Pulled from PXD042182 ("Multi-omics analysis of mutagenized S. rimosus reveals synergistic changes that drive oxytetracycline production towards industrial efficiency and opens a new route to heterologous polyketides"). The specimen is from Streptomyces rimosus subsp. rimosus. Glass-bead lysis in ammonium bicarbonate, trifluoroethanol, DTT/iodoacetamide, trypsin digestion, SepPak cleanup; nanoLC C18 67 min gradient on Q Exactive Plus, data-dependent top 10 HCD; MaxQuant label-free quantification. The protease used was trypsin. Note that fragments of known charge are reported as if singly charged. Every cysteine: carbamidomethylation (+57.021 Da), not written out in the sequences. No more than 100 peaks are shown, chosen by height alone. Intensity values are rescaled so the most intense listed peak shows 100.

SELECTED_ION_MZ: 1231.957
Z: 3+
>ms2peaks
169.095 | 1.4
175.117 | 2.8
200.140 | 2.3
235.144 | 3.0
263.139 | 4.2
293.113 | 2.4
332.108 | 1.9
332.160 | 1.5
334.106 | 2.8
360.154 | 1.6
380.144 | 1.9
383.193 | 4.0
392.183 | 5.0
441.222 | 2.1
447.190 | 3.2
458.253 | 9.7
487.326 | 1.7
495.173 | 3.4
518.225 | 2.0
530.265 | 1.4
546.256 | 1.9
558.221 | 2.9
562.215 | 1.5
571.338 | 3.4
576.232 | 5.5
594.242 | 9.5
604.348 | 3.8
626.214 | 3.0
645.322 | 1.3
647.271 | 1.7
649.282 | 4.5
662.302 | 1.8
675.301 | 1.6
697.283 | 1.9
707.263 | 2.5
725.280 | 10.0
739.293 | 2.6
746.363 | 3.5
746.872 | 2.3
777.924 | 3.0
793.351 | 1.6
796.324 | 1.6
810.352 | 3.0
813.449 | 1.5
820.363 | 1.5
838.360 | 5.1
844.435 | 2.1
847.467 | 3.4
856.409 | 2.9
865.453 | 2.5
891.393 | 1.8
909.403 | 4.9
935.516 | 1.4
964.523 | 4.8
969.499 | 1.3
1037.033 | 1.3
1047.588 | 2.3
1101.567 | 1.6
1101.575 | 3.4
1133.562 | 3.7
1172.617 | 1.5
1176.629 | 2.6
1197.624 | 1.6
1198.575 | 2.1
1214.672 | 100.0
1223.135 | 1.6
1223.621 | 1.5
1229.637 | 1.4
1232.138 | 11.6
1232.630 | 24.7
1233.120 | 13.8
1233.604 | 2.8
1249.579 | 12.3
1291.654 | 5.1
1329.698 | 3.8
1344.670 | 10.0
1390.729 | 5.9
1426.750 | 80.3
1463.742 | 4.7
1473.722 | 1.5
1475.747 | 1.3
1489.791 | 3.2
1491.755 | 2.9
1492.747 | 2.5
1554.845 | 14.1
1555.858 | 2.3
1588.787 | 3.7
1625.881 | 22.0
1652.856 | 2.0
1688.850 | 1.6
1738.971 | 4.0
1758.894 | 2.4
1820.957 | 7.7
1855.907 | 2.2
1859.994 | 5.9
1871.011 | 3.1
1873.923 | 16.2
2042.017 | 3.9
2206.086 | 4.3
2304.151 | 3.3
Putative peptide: KLGHQDSVVHQDFPVADPAYVVDETVTCVVQIK (0.99)
Molecular formula: C164H257N43O52S; Calculated mass: 3692.8508 Da; Intensity explained: 18%; Cleavages seen: 18 of 32; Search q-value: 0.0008; Neutral mass: 3692.849 Da; Residues whose order the peaks leave open: K1-V8, P18-A19, T25-V26, T27-V29, V30-K33
Marked peaks:
  1873.923 b17+
  1344.670 b12+
  1820.957 y16+
  1390.729 y12+
  1291.654 y11+
  964.523 b9+
  1463.742 a13+
  2042.017 b19+
  1588.787 b14+
  746.363 b13++
  1101.575 b10+
  847.467 y7+
  2304.151 b21+
  1489.791 y13+
  1491.755 b13+
  1176.629 y10+
  1492.747 b13+ M+1
  865.453 b8+
  1758.894 b16+
  1047.588 y9+
  1855.907 b17-H2O+
  844.435 b15++
  1652.856 y14+
  487.326 y4+
  1473.722 b13-H2O+
  1229.637 b11+